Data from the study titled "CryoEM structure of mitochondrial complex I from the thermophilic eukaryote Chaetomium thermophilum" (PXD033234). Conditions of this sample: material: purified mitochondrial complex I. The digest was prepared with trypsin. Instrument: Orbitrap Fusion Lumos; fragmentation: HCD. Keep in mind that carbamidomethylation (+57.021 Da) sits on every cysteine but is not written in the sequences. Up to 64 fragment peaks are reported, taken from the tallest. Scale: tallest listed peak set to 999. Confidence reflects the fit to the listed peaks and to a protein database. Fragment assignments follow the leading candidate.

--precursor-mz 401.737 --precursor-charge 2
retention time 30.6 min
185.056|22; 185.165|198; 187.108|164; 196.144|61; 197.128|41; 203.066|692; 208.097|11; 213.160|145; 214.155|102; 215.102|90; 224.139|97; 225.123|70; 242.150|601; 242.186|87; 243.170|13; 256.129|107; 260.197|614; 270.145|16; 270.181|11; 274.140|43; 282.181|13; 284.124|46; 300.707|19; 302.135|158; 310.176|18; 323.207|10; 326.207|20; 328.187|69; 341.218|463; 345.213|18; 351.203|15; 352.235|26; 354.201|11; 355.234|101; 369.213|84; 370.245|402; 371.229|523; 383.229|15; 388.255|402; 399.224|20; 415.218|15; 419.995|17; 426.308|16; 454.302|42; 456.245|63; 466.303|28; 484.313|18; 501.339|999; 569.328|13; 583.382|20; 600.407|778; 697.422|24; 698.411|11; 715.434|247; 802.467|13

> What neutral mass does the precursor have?
First m/z − 1.00728, then × 2: 801.459 Da.

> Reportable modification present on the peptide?
No, nothing to report.

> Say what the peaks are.
501.339 y4
600.407 y5
203.066 b2
260.197 y2
242.150 int(IQ)
371.229 y3-NH3
341.218 int(VIQ)
370.245 y3-H2O
388.255 y3
715.434 y6
185.165 int(VI-CO)
187.108 int(DV-CO)
302.135 b3
213.160 int(VI)
214.155 int(IQ-CO)
355.234 int(IQL)
215.102 int(DV)
242.186 y2-H2O
328.187 int(DVI)
456.245 int(DVIQ)
284.124 b3-H2O
274.140 a3
454.302 int(VIQL)
697.422 y6-H2O
185.056 b2-H2O
583.382 y5-NH3
300.707 y5 2+
484.313 y4-NH3
415.218 b4
802.467 p
243.170 y2-NH3
698.411 y6-NH3

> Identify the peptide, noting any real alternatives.
SDVIQLK
Probability correct: 99%
Other possibilities: none

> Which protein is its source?
Protein disulfide-isomerase (CTHT_0067360, G0SGS2, Chaetomium thermophilum), residues 21 to 27.

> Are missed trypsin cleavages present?
None were missed.

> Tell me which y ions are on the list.
y2, y3, y4, y5 and y6.

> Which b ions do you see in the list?
b2, b3 and b4.